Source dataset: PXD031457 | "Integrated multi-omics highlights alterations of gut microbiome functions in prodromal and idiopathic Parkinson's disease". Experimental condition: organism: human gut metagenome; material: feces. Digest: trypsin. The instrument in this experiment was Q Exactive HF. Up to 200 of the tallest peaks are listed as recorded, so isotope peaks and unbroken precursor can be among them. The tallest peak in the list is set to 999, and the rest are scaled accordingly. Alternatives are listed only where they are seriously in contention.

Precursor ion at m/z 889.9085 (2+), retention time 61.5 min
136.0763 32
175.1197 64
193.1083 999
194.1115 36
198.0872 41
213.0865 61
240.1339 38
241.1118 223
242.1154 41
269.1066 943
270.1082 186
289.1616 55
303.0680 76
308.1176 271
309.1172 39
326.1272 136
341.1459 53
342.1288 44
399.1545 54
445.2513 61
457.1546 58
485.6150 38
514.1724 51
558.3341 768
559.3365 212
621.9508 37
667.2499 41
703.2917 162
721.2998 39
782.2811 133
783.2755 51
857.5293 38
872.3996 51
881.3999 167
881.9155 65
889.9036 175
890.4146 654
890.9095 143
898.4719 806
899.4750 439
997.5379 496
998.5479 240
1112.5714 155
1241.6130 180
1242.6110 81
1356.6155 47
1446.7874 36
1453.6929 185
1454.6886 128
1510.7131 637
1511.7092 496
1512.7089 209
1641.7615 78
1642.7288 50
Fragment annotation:
y1 +R	175.12
y3 +GG	289.16
y5 +GV	445.25
y6 +I	558.33
y10	898.47
y11 +V	997.54
y12 +D	1112.57
y13 +E	1241.61
y15 +PD	1453.69
y16 +G	1510.71
y17 +M	1641.76
b2 +HM	269.11
b3 +G	326.13
b6 +PDE	667.25
b7 +D	782.28
b3-H2O	308.12
a2	241.11
parent-NH3++	881.40
parent++	889.90
int. PD	213.09
int. GPD	270.11
int. PAGD	341.15
int. PDE	342.13
int. GPDE	399.15
int. PDED	457.15
a2 iso1	242.12
b3-H2O iso1	309.12
y6 iso1	559.34
b7 iso1	783.28
parent-NH3++ iso1	881.92
y10 iso1	899.48
y11 iso1	998.55
y13 iso1	1242.61
y15 iso1	1454.69
y16 iso1	1511.71
y16 iso2	1512.71
Suggested sequence: HMGPDEDVPAGDIGVGGR, 0.99
Mods: none | Calculated mass: 1777.8053 Da | Mass error: -1.6 ppm | Explained intensity: 76% | Cleavages seen: 11 of 17 | Residues the ladder does not order: P4-D5, P9-D12, G14-V15